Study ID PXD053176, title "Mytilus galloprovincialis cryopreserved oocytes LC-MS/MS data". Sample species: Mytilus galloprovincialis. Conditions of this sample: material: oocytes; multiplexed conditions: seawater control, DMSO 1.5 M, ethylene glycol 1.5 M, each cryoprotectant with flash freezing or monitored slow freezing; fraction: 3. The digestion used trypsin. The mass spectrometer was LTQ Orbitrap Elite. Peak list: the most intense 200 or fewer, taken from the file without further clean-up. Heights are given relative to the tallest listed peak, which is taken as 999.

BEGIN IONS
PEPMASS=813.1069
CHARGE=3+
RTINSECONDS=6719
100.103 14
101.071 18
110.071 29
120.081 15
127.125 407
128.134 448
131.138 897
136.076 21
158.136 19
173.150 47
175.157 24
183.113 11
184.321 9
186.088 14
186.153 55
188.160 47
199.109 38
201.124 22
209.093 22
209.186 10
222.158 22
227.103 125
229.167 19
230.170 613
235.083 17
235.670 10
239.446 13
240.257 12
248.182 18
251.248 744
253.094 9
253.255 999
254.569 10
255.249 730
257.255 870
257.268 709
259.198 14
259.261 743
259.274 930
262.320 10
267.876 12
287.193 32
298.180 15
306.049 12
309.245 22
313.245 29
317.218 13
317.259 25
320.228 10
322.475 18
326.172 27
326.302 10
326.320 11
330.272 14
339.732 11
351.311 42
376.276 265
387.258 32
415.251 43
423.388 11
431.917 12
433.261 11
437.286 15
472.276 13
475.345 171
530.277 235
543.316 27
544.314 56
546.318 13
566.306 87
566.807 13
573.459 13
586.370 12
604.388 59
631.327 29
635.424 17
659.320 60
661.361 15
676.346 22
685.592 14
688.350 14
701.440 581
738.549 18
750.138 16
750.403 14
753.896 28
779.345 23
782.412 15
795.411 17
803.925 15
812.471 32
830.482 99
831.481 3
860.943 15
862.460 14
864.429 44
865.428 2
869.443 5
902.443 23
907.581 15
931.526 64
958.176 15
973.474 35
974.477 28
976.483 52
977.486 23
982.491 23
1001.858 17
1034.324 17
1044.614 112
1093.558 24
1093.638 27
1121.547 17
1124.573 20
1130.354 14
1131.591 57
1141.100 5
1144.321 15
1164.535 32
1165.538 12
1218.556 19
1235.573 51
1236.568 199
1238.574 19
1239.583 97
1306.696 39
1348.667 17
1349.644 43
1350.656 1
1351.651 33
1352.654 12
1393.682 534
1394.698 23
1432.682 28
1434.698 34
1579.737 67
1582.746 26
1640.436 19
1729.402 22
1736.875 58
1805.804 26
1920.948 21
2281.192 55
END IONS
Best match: [TMT6plex]-GQDEK[TMT6plex]DFDLTEPEVK[TMT6plex] 99%
PTMs: a TMT 6/10/11-plex tag on the N-terminus, a TMT 6/10/11-plex tag on K5 and a TMT 6/10/11-plex tag on K15; Formula: C99[13C]12H176N21[15N]3O36; Calculated mass: 2436.2993 Da; Precursor mass error: -0.2 ppm; Intensity explained: 34%; Cleavages seen: 12 of 14; Organism: Mytilus galloprovincialis; Observed mass: 2436.299 Da; Order not fixed by the main ion series: K5-D6, F7-D8
Peak labels: imm Q 101.07 | imm F 120.08 | reporter 127.13 | reporter 128.13 | reporter 131.14 | tag ion 230.17 | a1 259.20 | b1 287.19 | internal PEV 326.17 | y1 376.28 | a2 387.26 | b2 415.25 | y2 475.35 | b3 530.28 | b6 2+ 566.31 | b6 2+ M+1 566.81 | y3-H2O 586.37 | y3 604.39 | b7-NH3 2+ 631.33 | b4 659.32 | b8-H2O 2+ 688.35 | y4 701.44 | b9 2+ 753.90 | b10-H2O 2+ 795.41 | y5 830.48 | y5 M+1 831.48 | y6 931.53 | b13-NH3 2+ 973.47 | y7 1044.61 | b11 1736.88